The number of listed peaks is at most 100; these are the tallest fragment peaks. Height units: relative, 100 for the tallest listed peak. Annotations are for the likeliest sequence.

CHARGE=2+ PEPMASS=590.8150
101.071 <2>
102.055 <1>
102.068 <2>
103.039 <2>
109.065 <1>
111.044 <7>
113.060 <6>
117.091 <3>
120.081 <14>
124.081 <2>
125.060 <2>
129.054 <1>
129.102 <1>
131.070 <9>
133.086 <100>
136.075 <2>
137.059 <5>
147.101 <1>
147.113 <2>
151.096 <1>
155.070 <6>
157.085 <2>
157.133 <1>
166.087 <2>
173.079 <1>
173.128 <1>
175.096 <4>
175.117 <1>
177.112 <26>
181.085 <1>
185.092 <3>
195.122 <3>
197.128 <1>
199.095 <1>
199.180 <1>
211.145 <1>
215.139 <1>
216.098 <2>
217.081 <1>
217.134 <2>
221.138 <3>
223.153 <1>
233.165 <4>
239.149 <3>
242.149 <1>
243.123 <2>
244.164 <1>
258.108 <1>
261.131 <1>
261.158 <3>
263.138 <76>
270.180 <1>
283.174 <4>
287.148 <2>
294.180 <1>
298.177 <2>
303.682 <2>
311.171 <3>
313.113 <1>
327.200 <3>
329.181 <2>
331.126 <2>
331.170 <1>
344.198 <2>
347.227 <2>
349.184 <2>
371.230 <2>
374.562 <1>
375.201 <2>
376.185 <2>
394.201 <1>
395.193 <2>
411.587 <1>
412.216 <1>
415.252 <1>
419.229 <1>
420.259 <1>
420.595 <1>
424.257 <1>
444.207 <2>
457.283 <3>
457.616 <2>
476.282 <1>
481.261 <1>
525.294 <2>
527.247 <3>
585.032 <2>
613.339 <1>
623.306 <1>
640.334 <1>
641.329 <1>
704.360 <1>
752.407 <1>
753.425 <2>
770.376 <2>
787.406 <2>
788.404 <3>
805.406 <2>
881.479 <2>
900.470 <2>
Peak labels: 120.081: imm F, 166.087: y1, 233.165: a2, 261.158: b2, 263.138: y2, 311.171: int TNL-H2O, 313.113: int DTN-H2O, 329.181: int TNL, 331.126: int DTN, 376.185: b3, 444.207: int LDTN, 704.360: b6, 805.406: b7
Peptide call: FLDTNLTIPF [99%]
Modified residues: none | Formula: C57H85N11O16 | Precursor error: -1.8 ppm | Explained intensity: 28% | Bonds covered: 6 of 9 | Neutral mass: 1179.615 Da | Order not fixed by the main ion series: F1-L2, T4-L6

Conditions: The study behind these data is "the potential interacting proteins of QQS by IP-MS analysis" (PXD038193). The sample was sourced from Arabidopsis thaliana. The sample: material: anthers; time: flower stage 12-15; genotype: wild type; extract: anti-FLAG immunoprecipitation. Proteolysis: trypsin. Run on LTQ, fragmented with HCD.